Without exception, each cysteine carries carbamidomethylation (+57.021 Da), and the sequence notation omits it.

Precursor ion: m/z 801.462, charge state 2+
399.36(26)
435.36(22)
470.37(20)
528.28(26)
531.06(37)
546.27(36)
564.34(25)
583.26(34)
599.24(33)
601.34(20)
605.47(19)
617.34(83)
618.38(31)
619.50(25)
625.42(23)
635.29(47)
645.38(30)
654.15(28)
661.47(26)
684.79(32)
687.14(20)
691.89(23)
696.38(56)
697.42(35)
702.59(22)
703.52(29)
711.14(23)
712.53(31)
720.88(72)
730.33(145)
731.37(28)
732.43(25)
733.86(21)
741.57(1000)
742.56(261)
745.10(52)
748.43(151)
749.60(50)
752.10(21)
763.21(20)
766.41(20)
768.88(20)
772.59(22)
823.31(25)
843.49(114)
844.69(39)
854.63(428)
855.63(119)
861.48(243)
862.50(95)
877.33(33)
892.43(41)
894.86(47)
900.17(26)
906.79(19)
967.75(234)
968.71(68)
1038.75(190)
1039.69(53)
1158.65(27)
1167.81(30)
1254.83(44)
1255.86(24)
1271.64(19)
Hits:
* EAFSEALIPSLLALK (very high, 99%)
Mods: none; Bond coverage: 7 of 14; Cleavage: one end was not made by the enzyme
Fragment matches: 741.57 y7; 854.63 y8; 742.56 y7 13C; 861.48 b8; 967.75 y9; 1038.75 y10; 748.43 b7; 730.33 b7-H2O; 855.63 y8 13C; 843.49 b8-H2O; 862.50 b8 13C; 617.34 b6-H2O; 968.71 y9 13C; 1039.69 y10 13C; 749.60 b7 13C; 635.29 b6; 1254.83 y12; 844.69 b8-H2O 13C; 546.27 b5-H2O; 618.38 b6-H2O 13C; 1167.81 y11; 731.37 b7-H2O 13C; 1158.65 b11; 564.34 b5; 1255.86 y12 13C; 435.36 b4

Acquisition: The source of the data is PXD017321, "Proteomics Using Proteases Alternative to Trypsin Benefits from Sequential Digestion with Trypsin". Derived from Schizosaccharomyces pombe OY26. Experimental condition: strain: oy26; material: whole cell lysate; extract: in-gel digest with AspN. Proteolysis was carried out with Asp-N. For these measurements the instrument was LTQ Orbitrap Elite and fragmentation was done by CID. Fragment tolerance: 0.5 m/z.